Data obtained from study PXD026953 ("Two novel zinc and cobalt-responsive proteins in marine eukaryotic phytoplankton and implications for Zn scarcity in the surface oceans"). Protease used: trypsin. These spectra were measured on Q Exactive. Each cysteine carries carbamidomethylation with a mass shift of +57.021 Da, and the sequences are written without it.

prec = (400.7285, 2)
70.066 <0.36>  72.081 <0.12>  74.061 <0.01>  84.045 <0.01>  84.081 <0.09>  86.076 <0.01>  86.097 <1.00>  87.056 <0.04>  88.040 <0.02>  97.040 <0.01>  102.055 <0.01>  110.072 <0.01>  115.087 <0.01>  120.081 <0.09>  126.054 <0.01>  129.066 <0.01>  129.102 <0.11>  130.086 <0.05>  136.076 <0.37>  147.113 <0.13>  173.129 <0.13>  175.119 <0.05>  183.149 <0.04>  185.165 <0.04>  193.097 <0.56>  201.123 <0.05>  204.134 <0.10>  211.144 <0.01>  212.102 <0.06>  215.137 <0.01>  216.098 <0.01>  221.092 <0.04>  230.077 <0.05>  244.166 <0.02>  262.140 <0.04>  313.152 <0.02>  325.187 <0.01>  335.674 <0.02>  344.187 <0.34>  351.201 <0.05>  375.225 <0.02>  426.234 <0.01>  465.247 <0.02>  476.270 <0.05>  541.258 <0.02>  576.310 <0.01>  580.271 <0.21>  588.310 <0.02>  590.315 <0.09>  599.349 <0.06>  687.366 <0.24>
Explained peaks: Imm-L/I at 86.097, Imm-P at 70.066, y6^2 at 344.187, y6 at 687.366, y1 at 147.113, y1-18 at 129.102, y5 at 590.315, Imm-K-17 at 84.081, int(PN) at 212.102, y1-17 at 130.086, y4 at 476.270, a2 at 183.149, y2 at 262.140, Imm-N at 87.056, y6-17^2 at 335.674, int(PNTLD) at 541.258, y3 at 375.225, int(PNT) at 313.152, Imm-D at 88.040, Imm-T at 74.061, int(NT) at 216.098, b2 at 211.144, b3 at 325.187, b4 at 426.234, int(TL) at 215.137
Proposed peptide: LPNTLDK (prob. 99%)
Formula: C35H61N9O12; Theoretical neutral mass: 799.4440 Da; Precursor error: -1.9 ppm; Protein: Acetyl-coa carboxylase (ACC, B5YMF5); Protein positions: 196-202; Precursor neutral mass: 799.442 Da; Order not fixed by the main ion series: none